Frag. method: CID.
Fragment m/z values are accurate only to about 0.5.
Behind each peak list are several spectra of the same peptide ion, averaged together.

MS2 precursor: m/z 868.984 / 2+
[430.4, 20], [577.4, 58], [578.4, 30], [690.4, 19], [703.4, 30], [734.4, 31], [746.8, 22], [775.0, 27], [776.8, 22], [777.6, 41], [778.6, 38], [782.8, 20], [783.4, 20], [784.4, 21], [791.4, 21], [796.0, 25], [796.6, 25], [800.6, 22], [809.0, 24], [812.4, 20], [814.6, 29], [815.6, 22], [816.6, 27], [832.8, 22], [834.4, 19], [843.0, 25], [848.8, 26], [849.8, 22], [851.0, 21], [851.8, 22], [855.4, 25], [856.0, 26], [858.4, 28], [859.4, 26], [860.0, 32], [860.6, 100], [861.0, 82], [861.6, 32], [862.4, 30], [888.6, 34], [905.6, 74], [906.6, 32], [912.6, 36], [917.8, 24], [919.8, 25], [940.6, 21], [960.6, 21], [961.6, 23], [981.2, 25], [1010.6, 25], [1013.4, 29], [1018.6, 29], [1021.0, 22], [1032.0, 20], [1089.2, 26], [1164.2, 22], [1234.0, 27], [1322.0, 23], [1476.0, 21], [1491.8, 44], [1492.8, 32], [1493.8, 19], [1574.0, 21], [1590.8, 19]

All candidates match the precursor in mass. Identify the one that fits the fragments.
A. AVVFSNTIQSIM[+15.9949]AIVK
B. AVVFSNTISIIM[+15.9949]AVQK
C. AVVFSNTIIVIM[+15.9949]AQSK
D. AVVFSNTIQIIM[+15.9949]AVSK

Answer: A

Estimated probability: 0.99
Fragment ions: y4 at 430.4; y5 at 577.4; y6 at 690.4; y7 at 777.6; y8 at 905.6; y9 at 1018.6; y11 at 1234.0; y13++ at 734.4; b9 at 960.6; b14 at 1491.8; b15 at 1590.8; b8-H2O at 814.6; b15-NH3 at 1574.0; prec-H2O++ at 860.0; y8 isotope at 906.6; b14 isotope at 1492.8